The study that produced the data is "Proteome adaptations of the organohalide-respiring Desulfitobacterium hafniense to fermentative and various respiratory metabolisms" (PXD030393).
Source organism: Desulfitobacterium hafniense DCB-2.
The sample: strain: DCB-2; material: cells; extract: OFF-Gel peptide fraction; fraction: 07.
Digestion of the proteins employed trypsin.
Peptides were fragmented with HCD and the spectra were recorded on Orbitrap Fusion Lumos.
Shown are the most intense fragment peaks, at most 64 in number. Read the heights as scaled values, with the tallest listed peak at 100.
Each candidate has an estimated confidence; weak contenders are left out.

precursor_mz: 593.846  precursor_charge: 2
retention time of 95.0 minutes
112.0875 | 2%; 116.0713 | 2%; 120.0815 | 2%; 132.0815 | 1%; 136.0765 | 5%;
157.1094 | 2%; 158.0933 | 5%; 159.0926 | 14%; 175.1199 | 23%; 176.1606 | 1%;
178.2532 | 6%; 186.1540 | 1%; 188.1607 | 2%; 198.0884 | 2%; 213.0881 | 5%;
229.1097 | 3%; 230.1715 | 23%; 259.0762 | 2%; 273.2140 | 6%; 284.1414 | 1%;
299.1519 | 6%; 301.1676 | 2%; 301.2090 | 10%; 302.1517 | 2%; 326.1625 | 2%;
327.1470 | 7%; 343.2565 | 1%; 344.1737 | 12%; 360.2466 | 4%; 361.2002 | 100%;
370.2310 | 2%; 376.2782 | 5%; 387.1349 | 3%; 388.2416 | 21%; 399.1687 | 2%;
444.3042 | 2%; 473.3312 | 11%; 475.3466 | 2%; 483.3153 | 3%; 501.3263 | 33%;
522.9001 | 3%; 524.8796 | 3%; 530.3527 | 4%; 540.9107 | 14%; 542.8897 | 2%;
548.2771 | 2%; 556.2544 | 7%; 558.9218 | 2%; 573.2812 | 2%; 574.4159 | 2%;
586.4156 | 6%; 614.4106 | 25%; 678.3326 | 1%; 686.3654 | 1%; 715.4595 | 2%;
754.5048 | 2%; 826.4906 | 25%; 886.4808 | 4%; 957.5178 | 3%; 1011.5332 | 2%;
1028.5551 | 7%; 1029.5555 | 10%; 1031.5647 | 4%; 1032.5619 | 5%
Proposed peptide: (tmt)-ASLLPDWR
Match confidence: 99%
Formula: C52[13C]4H88N13[15N]O14
Monoisotopic mass: 1185.6709 Da
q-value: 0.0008
Source protein: Methionyl-tRNA formyltransferase (fmt, B8FS80)
Location: 108-115
Protein's organism: Desulfitobacterium hafniense
Peptide ends: one end was not made by the enzyme
Order taken from the database: P5-D6
Annotated peaks:
y2	361.2002
b3	501.3263
b6	826.4906
b4	614.4106
cleaved tag	230.1715
y1	175.1199
b2	388.2416
imm W	159.0926
y2-NH3	344.1737
a3	473.3312
b1	301.2090
y4-NH3	556.2544
a1	273.2140
a4	586.4156
y1-NH3	158.0933
int(PD)	213.0881
a2	360.2466
y7	886.4808
b3-H2O	483.3153
y4	573.2812
imm R-NH3	112.0875
int(PDW)	399.1687
b2-H2O	370.2310
y1-H2O	157.1094
y5	686.3654